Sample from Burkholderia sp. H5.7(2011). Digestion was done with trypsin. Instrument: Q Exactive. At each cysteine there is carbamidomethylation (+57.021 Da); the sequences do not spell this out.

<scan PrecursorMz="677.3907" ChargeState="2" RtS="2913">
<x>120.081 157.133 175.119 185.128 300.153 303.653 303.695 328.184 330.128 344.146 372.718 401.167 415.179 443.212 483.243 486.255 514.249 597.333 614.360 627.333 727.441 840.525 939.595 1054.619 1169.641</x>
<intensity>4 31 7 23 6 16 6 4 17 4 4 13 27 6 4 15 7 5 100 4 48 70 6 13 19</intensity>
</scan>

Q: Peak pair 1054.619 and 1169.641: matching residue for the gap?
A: Spacing 115.022 -> aspartate (D), residue mass 115.027.

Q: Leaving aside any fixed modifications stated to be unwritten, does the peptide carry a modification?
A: No modifications to list.

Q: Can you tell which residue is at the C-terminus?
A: Arginine (R)

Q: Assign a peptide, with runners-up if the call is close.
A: ALDDVLLPIAASR [high]

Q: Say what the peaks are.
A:
ion	m/z
y1	175.119
y6	614.360
y7	727.441
y8	840.525
y9	939.595
y10	1054.619
y11	1169.641
b2	185.128
b3	300.153
b4	415.179
b5	514.249
b6	627.333
y6-17	597.333
a2	157.133
a5	486.255
DVL internal	328.184
DDV internal	330.128
LDD internal	344.146
LDDV internal	443.212